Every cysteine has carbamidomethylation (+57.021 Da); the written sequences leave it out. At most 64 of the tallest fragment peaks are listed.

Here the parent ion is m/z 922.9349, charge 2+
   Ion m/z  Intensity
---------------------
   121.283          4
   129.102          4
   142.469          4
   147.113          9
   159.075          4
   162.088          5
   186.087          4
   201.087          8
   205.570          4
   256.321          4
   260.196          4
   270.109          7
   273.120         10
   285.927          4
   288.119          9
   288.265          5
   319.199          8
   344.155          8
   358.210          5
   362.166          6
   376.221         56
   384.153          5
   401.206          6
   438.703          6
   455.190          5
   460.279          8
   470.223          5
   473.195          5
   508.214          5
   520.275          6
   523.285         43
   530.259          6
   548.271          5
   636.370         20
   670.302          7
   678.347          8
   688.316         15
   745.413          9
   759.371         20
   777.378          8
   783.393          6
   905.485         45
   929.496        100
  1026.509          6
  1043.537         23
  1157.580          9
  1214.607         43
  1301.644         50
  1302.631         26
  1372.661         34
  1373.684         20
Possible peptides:
  AESGQASGNNPSGLN(+0.98)EAIK (prob. 0.95)
PTMs: deamidation on N15
Monoisotopic mass: 1843.8548 Da
Precursor error: +0.2 ppm
Backbone bonds with an ion: 12 of 18
Protein: Alanine--tRNA ligase (LOC113501557, A0A7E5WDQ2)
Taxon: Trichoplusia ni
Order not shown by the fragments: A1-E2, G4-Q5, P11-S12, G13-N15, E16-A17
Ion assignments:
147.113  y1
260.196  y2
460.279  y4
745.413  y7
929.496  y9
1043.537  y10
1157.580  y11
1214.607  y12
1301.644  y13
1372.661  y14
201.087  b2
288.119  b3
473.195  b5
129.102  y1-H2O
1026.509  y10-NH3
270.109  b3-H2O
455.190  b5-H2O
159.075  internal-AS
186.087  internal-GQ
273.120  internal-SGQ
344.155  internal-SGQA
470.223  internal-PSGLN(+0.98)

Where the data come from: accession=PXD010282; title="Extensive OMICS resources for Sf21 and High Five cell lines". The study covers Spodoptera frugiperda and Trichoplusia ni. Conditions of this sample: strain: High Five; material: cells; extract: tryptic peptides, high pH reversed-phase prefractionated; method: MaxQuant Andromeda peak list, HCD FTMS. Digestion was done with trypsin. The peak lists were processed by MaxQuant, which moves fragments of known charge to their 1+ m/z.